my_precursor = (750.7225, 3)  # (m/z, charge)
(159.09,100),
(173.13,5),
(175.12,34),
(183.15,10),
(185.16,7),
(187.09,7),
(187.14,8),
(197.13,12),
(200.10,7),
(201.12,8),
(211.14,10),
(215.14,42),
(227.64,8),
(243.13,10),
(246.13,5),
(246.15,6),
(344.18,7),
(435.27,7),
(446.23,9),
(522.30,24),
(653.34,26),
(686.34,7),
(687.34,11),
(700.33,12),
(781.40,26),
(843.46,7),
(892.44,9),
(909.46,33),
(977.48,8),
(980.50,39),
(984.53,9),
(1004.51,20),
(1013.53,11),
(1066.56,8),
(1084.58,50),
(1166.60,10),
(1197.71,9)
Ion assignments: 175.12 [y1+] | 435.27 [y3+] | 522.30 [y4+] | 653.34 [y5+] | 781.40 [y6+] | 909.46 [y7+] | 980.50 [y8+] | 1004.51 [y17++] | 243.13 [b2+] | 1013.53 [b9+] | 1084.58 [b10+] | 892.44 [y7-NH3+] | 446.23 [y7-H2O++] | 1066.56 [b10-H2O+] | 215.14 [a2+] | 183.15 [internal IP-CO] | 200.10 [internal AQ] | 211.14 [internal IP] | 159.09 [Imm-W]
ID: EIPLRDFAAAWAQQMSFLR
Assignment confidence: 0.99
Mods: none; Molecular formula: C103H156N28O27S; Cleavages seen: 10 of 18; Protein: Periplasmic chaperone PpiD (MXAN_2644, Q1D910); Protein positions: 55-73; Protein's organism: Myxococcus xanthus; Observed mass: 2249.146 Da; Order taken from the database: E1-I2, P3-A9, F17-L18

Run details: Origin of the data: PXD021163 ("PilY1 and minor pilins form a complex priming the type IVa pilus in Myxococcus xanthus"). In terms of species, the sample is from Myxococcus xanthus DK 1622. Sample details: strain: DK1622 derivative. The enzyme used for digestion was trypsin. For these measurements the instrument was Q Exactive.